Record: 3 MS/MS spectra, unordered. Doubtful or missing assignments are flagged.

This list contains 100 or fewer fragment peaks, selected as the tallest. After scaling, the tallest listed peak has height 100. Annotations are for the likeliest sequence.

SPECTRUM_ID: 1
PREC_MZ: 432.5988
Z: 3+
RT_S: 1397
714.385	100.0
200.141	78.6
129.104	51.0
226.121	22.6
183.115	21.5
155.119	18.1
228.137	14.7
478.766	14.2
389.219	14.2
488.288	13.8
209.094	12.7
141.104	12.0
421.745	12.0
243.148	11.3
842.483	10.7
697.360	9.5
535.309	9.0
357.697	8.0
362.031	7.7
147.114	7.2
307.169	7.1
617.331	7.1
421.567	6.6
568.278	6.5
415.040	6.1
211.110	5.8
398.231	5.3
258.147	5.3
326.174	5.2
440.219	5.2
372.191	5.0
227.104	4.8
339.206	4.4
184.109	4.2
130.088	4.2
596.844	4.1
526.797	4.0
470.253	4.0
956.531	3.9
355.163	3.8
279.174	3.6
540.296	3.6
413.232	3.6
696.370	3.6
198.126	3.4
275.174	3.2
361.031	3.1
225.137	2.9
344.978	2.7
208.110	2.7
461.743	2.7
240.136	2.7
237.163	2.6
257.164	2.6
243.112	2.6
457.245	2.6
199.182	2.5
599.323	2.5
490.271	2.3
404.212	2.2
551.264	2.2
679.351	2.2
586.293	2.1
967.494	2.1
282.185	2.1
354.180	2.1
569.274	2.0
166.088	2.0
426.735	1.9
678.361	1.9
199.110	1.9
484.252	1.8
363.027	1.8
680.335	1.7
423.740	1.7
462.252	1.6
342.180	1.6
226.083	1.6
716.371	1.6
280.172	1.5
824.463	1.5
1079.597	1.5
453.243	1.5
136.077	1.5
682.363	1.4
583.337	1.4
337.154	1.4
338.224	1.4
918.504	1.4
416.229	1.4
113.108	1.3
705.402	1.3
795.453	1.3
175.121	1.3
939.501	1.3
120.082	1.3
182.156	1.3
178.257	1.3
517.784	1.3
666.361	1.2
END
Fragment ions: none made
Proposed peptide: unassigned

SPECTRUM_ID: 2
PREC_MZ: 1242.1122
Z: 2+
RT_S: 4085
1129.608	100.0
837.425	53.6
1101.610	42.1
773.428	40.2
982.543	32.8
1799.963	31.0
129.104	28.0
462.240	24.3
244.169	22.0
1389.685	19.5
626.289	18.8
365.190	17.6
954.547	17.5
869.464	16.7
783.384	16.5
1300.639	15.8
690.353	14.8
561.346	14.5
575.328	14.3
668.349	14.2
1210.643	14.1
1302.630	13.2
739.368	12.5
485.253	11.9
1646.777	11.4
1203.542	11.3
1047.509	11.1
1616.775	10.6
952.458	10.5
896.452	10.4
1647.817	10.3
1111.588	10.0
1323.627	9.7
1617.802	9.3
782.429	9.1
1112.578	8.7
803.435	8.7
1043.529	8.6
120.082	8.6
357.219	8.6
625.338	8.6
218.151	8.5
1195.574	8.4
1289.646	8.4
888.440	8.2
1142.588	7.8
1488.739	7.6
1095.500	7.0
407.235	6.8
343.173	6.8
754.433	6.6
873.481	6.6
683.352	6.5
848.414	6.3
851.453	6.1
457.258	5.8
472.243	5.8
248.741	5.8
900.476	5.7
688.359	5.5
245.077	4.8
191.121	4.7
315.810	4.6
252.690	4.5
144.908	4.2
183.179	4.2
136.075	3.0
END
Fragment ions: 218.151 y2; 365.190 y3; 625.338 y5; 837.425 y7; 952.458 y8; 1323.627 y11; 462.240 b4; 575.328 b5; 690.353 b6; 803.435 b7; 1047.509 b9; 1289.646 b11; 1646.777 b14; 129.104 y1-H2O; 561.346 y5-CH4SO; 773.428 y7-CH4SO; 1616.775 y14-CH4SO; 888.440 y15-H2O++; 1142.588 b10-H2O; 191.121 a2; 357.219 int. KDI; 472.243 int. KDID; 120.082 immonium F
Proposed peptide: AFKDIDIEDLEELDPDFIM[+15.9949]AK
P(correct): 99%
Modifications: oxidation on M19
Molecular formula: C111H171N23O39S
Monoisotopic mass: 2482.1825 Da
Cleavages seen: 12 of 20

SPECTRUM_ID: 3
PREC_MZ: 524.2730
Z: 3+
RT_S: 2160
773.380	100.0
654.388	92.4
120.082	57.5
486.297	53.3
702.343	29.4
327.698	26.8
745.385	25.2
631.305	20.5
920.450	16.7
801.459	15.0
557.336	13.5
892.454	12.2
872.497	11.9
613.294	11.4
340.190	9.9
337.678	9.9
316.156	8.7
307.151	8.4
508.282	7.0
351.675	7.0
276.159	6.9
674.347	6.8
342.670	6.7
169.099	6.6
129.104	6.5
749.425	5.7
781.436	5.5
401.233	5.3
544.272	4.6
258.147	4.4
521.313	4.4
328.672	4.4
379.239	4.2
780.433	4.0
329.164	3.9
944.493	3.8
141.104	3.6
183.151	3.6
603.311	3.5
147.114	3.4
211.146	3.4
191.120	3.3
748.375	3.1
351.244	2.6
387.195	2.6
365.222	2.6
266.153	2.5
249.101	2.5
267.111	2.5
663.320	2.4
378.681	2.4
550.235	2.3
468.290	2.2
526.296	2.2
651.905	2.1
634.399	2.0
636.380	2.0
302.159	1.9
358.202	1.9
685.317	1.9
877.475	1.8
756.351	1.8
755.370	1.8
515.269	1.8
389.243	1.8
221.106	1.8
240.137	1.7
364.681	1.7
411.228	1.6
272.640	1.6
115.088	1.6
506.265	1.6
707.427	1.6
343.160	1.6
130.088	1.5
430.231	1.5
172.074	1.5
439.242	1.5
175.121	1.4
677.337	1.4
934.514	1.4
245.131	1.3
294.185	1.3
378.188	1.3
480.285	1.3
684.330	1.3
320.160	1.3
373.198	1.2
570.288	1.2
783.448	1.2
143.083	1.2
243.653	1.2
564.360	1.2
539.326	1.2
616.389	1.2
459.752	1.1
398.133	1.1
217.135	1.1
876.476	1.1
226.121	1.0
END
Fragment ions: 175.121 y1; 631.305 y7; 316.156 y7++; 702.343 y8; 351.675 y8++; 773.380 y9; 387.195 y9++; 613.294 y7-H2O; 307.151 y7-H2O++; 684.330 y8-H2O; 685.317 y8-NH3; 342.670 y8-H2O++; 343.160 y8-NH3++; 755.370 y9-H2O; 756.351 y9-NH3; 378.188 y9-H2O++; 378.681 y9-NH3++; 748.375 y19-H2O++
Proposed peptide: GTAAAAAAAAAAAAAGEGAR
P(correct): 60%

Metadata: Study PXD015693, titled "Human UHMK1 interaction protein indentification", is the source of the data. Species sampled: Homo sapiens. The study asks how the kinase UHMK1 enhances transcriptional stimulation of ATF4 by identifying proteins that bind UHMK1. Flag-tagged UHMK1 was expressed in HEK293T cells, with an empty vector as control, and the immunocomplex was pulled down and analysed by tandem mass spectrometry. Flag-UHMK1 or empty vector transfected into HEK293T; anti-Flag M2 agarose pull-down overnight, washes, elution, SDS-PAGE, gel cut, in-gel digestion; LC-MS/MS on LCQ Classic ion trap. Sample conditions: strain: HEK293T; material: cells; extract: anti-Flag M2 immunoprecipitate, SDS-PAGE gel; method: LCQ Classic ion trap MS/MS. Digestion: trypsin. Fragmentation method: HCD.